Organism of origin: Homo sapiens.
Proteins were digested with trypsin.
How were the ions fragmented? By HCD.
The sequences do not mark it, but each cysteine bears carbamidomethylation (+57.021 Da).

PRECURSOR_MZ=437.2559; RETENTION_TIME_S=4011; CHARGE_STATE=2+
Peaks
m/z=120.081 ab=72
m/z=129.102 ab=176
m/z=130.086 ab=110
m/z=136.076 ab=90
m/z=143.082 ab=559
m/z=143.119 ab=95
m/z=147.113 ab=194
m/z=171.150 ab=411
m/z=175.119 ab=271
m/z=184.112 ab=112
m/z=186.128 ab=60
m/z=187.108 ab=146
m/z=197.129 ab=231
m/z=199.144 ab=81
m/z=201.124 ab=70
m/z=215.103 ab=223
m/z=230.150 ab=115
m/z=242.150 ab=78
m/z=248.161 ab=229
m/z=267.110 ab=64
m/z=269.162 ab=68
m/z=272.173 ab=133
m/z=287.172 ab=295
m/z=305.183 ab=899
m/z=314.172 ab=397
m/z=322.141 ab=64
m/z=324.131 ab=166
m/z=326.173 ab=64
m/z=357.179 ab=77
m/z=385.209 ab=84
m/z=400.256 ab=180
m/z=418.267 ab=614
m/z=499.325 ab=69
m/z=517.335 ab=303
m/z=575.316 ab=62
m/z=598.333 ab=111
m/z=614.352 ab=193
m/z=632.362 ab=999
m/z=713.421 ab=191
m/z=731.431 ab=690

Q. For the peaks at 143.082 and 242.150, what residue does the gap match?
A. Gap of 99.068 observed, consistent with residue mass 99.068 for valine (V).

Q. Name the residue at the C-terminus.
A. Lysine [K].

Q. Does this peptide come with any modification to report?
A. Yes, record carbamylation on the N-terminus.

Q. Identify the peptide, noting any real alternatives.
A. (carb)-VVDVIGTK
Match confidence: almost certain, 99%

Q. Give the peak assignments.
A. 129.102 (y1-18), 130.086 (y1-17), 143.082 (b1), 147.113 (y1), 187.108 (int(VD-28)), 201.124 (y4-17(2+)), 215.103 (int(VD)), 230.150 (y2-18), 242.150 (b2), 248.161 (y2), 287.172 (y3-18), 305.183 (y3), 314.172 (int(VDV)), 357.179 (b3), 385.209 (int(DVIG)), 400.256 (y4-18), 418.267 (y4), 499.325 (y5-18), 517.335 (y5), 614.352 (y6-18), 632.362 (y6), 713.421 (y7-18), 731.431 (y7)

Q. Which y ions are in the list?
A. y1, y2, y3, y4, y5, y6 and y7.

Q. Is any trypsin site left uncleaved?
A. Missed cleavages: none.

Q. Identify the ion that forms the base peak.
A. At m/z 632.362 the ion is y6, which denotes the last 6 residues (DVIGTK), charge 1+.